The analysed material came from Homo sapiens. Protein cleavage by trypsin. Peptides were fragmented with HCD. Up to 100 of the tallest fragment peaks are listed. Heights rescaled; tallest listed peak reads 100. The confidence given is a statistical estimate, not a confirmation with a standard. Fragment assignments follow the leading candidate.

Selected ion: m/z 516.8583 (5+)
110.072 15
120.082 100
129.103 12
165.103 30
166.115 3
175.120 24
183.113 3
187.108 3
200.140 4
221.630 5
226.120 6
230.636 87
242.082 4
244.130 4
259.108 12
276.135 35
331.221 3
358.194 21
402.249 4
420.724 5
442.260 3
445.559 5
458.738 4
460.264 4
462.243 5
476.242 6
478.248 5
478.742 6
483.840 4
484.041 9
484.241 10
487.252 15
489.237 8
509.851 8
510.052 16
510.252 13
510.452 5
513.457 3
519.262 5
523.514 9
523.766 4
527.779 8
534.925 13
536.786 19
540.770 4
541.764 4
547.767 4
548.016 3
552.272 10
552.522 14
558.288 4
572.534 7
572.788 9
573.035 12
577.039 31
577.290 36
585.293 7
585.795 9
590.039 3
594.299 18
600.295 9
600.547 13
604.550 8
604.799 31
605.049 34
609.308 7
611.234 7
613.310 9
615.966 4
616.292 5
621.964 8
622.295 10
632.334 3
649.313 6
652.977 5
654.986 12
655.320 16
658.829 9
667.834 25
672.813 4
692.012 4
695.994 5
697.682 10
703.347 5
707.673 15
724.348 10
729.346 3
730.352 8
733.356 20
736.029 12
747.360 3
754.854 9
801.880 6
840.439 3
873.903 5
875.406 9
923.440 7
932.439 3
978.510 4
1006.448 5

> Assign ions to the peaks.
175.120 is y(1), 331.221 is y(2), 166.115 is y(2)++, 460.264 is y(3), 230.636 is y(3)++, 458.738 is y(7)++, 487.252 is y(8)++, 536.786 is y(9)++, 358.194 is y(9)+++, 594.299 is y(10)++, 667.834 is y(11)++, 445.559 is y(11)+++, 733.356 is y(12)++, 489.237 is y(12)+++, 801.880 is y(13)++, 534.925 is y(13)+++, 932.439 is y(15)++, 621.964 is y(15)+++, 654.986 is y(16)+++, 697.682 is y(17)+++, 736.029 is y(18)+++, 276.135 is b(2), 978.510 is b(8), 558.288 is b(9)++, 754.854 is b(12)++, 707.673 is b(18)+++, 221.630 is y(3)-H2O++, 478.248 is y(8)-H2O++, 478.742 is y(8)-NH3++, 527.779 is y(9)-H2O++, 585.293 is y(10)-H2O++, 658.829 is y(11)-H2O++, 724.348 is y(12)-H2O++, 923.440 is y(15)-H2O++, 259.108 is b(2)-NH3, 513.457 is parent-NH3^5, 244.130 is internal-DK, 110.072 is imm. H, 120.082 is imm. F, 585.795 is y(10)-H2O++ isotope, 622.295 is y(15)+++ isotope, 655.320 is y(16)+++ isotope

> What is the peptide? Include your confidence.
FQVDKVNFHMFDVGGQRDERR [very strong]